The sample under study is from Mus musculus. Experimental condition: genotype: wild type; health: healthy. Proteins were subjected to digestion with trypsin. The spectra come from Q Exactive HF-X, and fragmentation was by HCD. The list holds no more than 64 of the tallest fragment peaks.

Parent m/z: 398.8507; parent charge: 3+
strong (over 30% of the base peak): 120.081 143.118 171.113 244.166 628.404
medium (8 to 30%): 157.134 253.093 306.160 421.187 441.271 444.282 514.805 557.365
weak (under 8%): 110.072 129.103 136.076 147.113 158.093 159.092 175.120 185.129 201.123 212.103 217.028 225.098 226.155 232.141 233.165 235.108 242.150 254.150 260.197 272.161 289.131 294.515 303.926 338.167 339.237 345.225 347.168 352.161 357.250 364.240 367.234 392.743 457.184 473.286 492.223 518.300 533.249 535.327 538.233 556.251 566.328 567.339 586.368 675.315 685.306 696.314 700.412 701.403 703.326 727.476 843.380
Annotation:
- y_1, 175.120
- y_2, 306.160
- y_3, 421.187
- y_4, 492.223
- y_6, 696.314
- y_7, 843.380
- b_3, 352.161
- b_5, 556.251
- b_6, 703.326
- y_1-NH3, 158.093
- y_2-NH3, 289.131
- b_5-H2O, 538.233
- b_6-H2O, 685.306
- immonium H, 110.072
- immonium F, 120.081
Top hit: VDHFGFADMR
Estimated confidence: 0.99
Molecular formula: C53H75N15O15S | Calculated mass: 1193.5288 Da | Error: +1.2 ppm | Bonds covered: 7 of 9 | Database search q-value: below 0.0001 | Protein: Lysosomal Pro-X carboxypeptidase (Prcp, Q7TMR0) | Location: 55-64 | Taxon: Mus musculus | Order taken from the database: V1-H3